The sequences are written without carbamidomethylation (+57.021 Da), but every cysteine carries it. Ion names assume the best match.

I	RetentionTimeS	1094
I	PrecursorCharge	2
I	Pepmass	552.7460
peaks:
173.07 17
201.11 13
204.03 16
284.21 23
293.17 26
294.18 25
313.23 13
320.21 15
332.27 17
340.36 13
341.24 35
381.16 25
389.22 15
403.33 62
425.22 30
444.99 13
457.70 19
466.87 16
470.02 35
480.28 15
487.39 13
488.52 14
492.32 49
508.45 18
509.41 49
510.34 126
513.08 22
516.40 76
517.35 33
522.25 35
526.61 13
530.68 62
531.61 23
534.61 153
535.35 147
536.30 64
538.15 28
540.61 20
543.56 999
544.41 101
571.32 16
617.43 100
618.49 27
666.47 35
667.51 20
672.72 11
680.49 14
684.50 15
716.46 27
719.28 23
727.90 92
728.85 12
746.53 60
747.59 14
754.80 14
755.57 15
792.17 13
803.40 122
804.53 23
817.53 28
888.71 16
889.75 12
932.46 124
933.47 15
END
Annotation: 425.22 is y3 +YDK, 716.46 is y5 +YQ, 803.40 is y6 +S, 932.46 is y7 +E, 535.35 is y4-H2O, 284.21 is b3-H2O, 543.56 is p-H2O²⁺, 804.53 is y6 M+1, 933.47 is y7 M+1
Possible identities:
  ATESYQYDK (95%)
Modified residues: none | Error: +0.3 ppm | Matched intensity: 45% | Protein match: tRNA nuclease WapA (wapA, Q07833) | Position in protein: 1204-1212 | Order not shown by the fragments: A1-T2, Y5-Q6, Y7-K9

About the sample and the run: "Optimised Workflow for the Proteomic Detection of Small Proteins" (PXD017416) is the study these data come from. Sample species: Bacillus subtilis subsp. subtilis str. 168. Experimental condition: strain: 168 trp+; material: cells; extract: Lys-C digest; method: LTQ Orbitrap Elite, CID. Which fragmentation method? CID. MS2 resolution: low (0.5 m/z tolerance).